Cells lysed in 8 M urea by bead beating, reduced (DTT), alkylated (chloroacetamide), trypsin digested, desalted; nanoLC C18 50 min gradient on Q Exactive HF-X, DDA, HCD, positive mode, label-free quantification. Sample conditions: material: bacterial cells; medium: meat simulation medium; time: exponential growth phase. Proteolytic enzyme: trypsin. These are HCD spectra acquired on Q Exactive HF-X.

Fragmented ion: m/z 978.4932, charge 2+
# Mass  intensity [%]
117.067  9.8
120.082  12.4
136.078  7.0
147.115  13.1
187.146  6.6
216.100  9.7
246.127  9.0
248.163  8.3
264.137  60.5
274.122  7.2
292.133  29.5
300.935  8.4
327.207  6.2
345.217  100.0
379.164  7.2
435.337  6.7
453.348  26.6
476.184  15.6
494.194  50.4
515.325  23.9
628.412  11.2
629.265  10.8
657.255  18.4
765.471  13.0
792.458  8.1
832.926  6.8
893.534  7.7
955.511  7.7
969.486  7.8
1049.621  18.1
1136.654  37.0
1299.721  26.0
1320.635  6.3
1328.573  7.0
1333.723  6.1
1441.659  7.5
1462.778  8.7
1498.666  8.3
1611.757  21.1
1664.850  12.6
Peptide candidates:
#1 [Carbamidomethyl]-SFSDYYSGVQHIGIPTK | 70%
Measured neutral mass: 1954.972 Da
Identified fragments: y1 (147.115); y2 (248.163); y3 (345.217); y5 (515.325); y6 (628.412); y7 (765.471); y8 (893.534); y10 (1049.621); y11 (1136.654); y12 (1299.721); y13 (1462.778); y15 (1664.850); y15++ (832.926); b2 (292.133); b3 (379.164); b4 (494.194); b5 (657.255); b11 (1328.573); b12 (1441.659); b13 (1498.666); b14 (1611.757); y3-H2O (327.207); b2-H2O (274.122); b4-H2O (476.184); a1 (117.067); a2 (264.137); a5 (629.265); precursor-H2O++ (969.486); Imm-F (120.082); Imm-Y (136.078)